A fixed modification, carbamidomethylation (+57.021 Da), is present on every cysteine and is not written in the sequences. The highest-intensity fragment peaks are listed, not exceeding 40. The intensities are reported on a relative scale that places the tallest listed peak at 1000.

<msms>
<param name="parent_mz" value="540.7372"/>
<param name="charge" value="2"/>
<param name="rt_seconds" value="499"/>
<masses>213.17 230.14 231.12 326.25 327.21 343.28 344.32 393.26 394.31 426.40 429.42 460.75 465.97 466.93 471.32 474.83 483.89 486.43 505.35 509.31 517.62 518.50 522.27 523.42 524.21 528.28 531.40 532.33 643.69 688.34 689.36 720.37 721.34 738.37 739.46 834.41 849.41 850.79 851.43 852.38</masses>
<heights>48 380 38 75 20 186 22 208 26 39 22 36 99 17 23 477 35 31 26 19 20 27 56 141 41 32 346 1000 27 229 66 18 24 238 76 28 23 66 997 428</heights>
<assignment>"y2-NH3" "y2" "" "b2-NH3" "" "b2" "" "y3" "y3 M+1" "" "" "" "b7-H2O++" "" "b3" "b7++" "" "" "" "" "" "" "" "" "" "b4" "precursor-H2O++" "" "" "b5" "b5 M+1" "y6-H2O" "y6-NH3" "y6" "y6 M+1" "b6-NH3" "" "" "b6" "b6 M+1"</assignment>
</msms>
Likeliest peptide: WRQGCYPN [very strong]
Error: -0.8 ppm
Share of listed intensity explained: 70%
Backbone bonds with an ion: 6 of 7
Source protein: Netrin-G2 (NTNG2, Q96CW9)
Organism: Homo sapiens
Measured neutral mass: 1079.460 Da
Order not fixed by the main ion series: W1-R2

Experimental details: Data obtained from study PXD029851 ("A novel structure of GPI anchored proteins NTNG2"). This sample is of Homo sapiens origin. Sample conditions: strain: Expi293F; material: purified protein from PI-PLC-released cell supernatant; genotype: transient expression of HA-NTNG2; extract: HA affinity purification, in-gel chymotrypsin digest. Proteins were subjected to digestion with chymotrypsin. The data come from LTQ Orbitrap Velos. Expect fragment mass errors of up to 0.5 m/z.